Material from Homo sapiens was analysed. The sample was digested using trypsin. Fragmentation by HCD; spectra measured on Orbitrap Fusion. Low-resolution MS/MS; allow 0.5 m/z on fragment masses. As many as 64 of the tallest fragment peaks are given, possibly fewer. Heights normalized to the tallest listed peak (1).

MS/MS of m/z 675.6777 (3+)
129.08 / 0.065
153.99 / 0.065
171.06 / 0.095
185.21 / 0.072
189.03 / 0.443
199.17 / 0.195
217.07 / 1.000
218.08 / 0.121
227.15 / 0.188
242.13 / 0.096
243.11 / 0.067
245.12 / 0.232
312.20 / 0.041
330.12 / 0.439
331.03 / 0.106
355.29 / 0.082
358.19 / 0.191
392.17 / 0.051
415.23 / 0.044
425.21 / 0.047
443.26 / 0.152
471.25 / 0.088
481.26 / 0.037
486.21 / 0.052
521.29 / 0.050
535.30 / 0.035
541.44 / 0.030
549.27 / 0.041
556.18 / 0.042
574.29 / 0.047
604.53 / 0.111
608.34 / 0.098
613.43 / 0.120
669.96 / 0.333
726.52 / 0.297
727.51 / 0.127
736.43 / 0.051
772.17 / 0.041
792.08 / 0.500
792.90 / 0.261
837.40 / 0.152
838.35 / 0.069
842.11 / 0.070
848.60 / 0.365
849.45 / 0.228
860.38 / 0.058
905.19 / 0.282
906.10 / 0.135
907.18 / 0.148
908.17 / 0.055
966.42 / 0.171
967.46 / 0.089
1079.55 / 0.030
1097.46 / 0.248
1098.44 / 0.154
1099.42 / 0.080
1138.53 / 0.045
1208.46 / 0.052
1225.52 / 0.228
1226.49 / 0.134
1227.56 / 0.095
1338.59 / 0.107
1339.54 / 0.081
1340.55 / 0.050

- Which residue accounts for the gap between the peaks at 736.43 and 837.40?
  Difference 100.97, in line with threonine (T) (residue mass 101.05).

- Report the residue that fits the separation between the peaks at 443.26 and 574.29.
  Spacing 131.03 -> methionine (M), residue mass 131.04.

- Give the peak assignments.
  129.08 → y1-H2O
189.03 → a2
217.07 → b2
312.20 → b3-H2O
330.12 → b3
415.23 → a4
425.21 → b4-H2O
443.26 → b4
521.29 → y4
549.27 → y9^2+
556.18 → b5-H2O
574.29 → b5
608.34 → y5
613.43 → y10^2+
726.52 → y12^2+
736.43 → y6
792.08 → y13^2+
837.40 → y7
838.35 → y7 isotope
848.60 → y14^2+
905.19 → y15^2+
966.42 → y8
967.46 → y8 isotope
1079.55 → y9-H2O
1097.46 → y9
1098.44 → y9 isotope
1208.46 → y10-NH3
1225.52 → y10
1226.49 → y10 isotope
1338.59 → y11
1339.54 → y11 isotope

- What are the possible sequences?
  SELLMIIQMETQSSMRK
Confidence: firm

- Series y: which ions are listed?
  y4, y5, y6, y7, y8, y9, y10, y11, y12, y13, y14 and y15.

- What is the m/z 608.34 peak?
  m/z 608.34 = y5; the last 5 residues (SSMRK), charge 1+.

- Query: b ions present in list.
  b2, b3, b4 and b5.

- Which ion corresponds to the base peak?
  For m/z 217.07, the assignment is b2: the first 2 residues (SE), charge 1+.